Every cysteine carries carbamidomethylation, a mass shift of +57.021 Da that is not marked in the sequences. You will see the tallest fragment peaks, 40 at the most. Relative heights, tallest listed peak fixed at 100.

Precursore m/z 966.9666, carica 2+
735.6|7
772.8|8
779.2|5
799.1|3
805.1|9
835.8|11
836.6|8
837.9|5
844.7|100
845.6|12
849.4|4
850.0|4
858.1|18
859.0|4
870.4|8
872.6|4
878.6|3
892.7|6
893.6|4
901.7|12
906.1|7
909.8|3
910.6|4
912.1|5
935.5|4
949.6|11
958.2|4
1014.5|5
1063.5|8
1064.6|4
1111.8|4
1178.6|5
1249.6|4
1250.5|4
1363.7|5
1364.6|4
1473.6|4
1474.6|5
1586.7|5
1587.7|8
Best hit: NMPNLNADQRN(+0.98)GFIQSL
ID confidence: 95%
Alternatives: n/a
PTMs: deamidation on N11
Precursor mass error: +1.4 ppm
Intensity explained: 50%
Bond coverage: 9 of 16
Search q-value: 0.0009
From protein: Immunoglobulin G-binding protein A (spa, P38507)
Location: 52-68
Species: Staphylococcus aureus
Order not fixed by the main ion series: N1-M2, P3-L5, R10-F13, S16-L17
Fragment assignments:
- 935.5: y8
- 1063.5: y9 +Q
- 1178.6: y10 +D
- 1249.6: y11 +A
- 1363.7: y12 +N
- 844.7: y15(2+) +PNL
- 870.4: b8
- 1473.6: b13
- 1586.7: b14 +I
- 858.1: b15(2+) +Q
- 1064.6: y9 13C
- 1364.6: y12 13C

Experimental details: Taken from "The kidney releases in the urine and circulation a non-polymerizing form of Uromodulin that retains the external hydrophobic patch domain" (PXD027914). Sample species: Homo sapiens. Sample conditions: method: Orbitrap Fusion Lumos, chymotrypsin digest, CID. Protein cleavage by chymotrypsin. Method used for fragmentation: CID. Low-resolution MS/MS; allow 0.5 m/z on fragment masses.